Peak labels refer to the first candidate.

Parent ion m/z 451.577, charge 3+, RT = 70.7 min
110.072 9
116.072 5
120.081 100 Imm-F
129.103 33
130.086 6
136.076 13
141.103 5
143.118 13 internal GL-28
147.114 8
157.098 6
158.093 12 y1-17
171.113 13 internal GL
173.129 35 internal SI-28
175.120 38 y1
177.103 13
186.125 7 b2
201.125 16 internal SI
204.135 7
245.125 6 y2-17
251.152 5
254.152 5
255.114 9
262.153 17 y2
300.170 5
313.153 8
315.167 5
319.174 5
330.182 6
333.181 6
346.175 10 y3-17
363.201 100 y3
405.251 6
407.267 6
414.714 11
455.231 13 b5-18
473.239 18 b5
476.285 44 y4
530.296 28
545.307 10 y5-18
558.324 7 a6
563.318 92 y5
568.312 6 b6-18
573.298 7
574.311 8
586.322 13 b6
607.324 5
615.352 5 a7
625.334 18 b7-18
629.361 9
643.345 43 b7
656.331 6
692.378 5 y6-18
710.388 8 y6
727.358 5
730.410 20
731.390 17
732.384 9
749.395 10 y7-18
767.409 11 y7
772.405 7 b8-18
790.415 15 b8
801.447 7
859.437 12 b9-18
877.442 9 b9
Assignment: KGTEGLGFSITSR, probability 0.99
Modifications: none | Monoisotopic mass: 1351.7096 Da | Matched intensity: 70% | Bond coverage: 9 of 12 | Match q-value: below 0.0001 | Precursor neutral mass: 1351.709 Da | Order not fixed by the main ion series: K1-G2, T3-G5

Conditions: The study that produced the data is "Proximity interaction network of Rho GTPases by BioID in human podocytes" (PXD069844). The sample was obtained from Homo sapiens. The sample: material: immortalized podocytes, streptavidin pulldown; treatment: BioID bait Cdc42; genotype: wild type. The protease here was trypsin. Spectrometer: Orbitrap Fusion.